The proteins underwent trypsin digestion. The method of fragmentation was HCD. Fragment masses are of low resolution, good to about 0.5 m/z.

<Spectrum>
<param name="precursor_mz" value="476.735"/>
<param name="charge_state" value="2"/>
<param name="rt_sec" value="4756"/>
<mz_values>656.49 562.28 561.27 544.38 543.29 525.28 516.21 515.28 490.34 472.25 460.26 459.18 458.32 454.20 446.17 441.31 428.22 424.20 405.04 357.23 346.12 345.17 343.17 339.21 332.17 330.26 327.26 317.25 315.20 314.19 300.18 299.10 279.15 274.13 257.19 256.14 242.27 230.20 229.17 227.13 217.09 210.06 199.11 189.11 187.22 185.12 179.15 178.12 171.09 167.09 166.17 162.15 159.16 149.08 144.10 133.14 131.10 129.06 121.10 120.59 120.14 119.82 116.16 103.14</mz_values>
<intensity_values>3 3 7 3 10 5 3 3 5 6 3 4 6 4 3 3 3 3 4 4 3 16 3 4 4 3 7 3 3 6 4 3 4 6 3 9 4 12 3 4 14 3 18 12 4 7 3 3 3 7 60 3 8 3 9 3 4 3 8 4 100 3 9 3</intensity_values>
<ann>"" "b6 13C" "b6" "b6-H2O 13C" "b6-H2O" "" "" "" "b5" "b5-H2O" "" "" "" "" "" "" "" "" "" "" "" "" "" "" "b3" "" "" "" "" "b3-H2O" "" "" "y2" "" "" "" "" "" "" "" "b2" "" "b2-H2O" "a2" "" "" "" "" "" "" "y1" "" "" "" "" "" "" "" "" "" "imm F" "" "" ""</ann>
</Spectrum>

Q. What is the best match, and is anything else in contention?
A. DTDTGALLF
Estimated confidence: firm, 99%

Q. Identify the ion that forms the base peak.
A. m/z 120.14 is labelled imm F, which refers to the immonium ion of phenylalanine.

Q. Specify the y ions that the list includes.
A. y1 and y2.

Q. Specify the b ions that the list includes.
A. b2, b3, b5 and b6.